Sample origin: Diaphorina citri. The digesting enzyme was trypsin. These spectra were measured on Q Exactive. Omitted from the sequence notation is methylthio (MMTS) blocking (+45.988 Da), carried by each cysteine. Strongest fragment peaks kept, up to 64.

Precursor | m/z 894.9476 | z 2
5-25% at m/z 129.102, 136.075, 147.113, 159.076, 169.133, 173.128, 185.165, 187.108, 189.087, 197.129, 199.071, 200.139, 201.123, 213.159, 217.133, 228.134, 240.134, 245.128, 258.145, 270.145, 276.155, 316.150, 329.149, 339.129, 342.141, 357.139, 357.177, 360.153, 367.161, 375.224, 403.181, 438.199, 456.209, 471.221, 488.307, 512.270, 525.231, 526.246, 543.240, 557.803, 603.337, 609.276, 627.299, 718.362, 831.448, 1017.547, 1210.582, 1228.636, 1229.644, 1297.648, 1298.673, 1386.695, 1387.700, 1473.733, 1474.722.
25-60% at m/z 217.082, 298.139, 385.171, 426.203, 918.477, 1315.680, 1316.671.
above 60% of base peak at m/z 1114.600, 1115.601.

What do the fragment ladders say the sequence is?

The precursor sits at m/z 894.9476 with charge 2+, so the neutral mass is 1787.881 Da.

For the y series, read from the C-terminus and start from water plus a proton (19.018):
y1 147.113: +128.095 = K
y2 276.155: +129.042 = E
y3 375.224: +99.069 = V
y4 488.307: +113.083 = L/I
y5 603.337: +115.030 = D
y6 718.362: +115.025 = D
y7 831.448: +113.086 = L/I
y8 918.477: +87.029 = S
y9 1017.547: +99.070 = V
y10 1114.600: +97.053 = P
y11 1228.636: +114.036 = N
y12 1315.680: +87.044 = S
y14 1473.733: +158.053 = a gap, perhaps A + S, or G + T
Going from the last y ion to the whole peptide (MH+): 315.15 = a stretch of undetermined residues

From the N-terminus, the b series, with one proton (1.007) as its origin:
b2 217.082: +216.075 = a gap, perhaps D + T, or E + S
b3 316.150: +99.068 = V
b4 403.181: +87.031 = S

Joining the ladders at b 403.181 and y 1315.680: 71.03 = A

These singly charged ions give only part of the sequence: (216.075 Da)VSASNPVSLDDLVEK. Mass does not tell L from I, so L stands for either.

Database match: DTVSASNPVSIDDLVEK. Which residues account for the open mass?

DT weighs 216.075, for the gap of 216.075.
Calculated mass 1787.879 Da; observed 1787.881 Da.

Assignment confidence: 99%
Peaks accounted for:
y1-H2O 129.102
y1 147.113
SA internal 159.076
PV-CO internal 169.133
TV-CO internal 173.128
LV-CO internal 185.165
VS internal 187.108
a2 189.087
PV internal 197.129
b2-H2O 199.071
TV internal 201.123
LV internal 213.159
b2 217.082
y2-H2O 258.145
y2 276.155
b3-H2O 298.139
b3 316.150
SASN internal 360.153
y3 375.224
b4-H2O 385.171
b4 403.181
b5-H2O 456.209
y4 488.307
PVSID internal 512.270
b6-H2O 543.240
y10^2 557.803
y5 603.337
PVSIDD internal 627.299
y6 718.362
y7 831.448
y8 918.477
y9 1017.547
y10 1114.600
y10 M+1 1115.601
y11 1228.636
y11 M+1 1229.644
y12 1315.680
y14 1473.733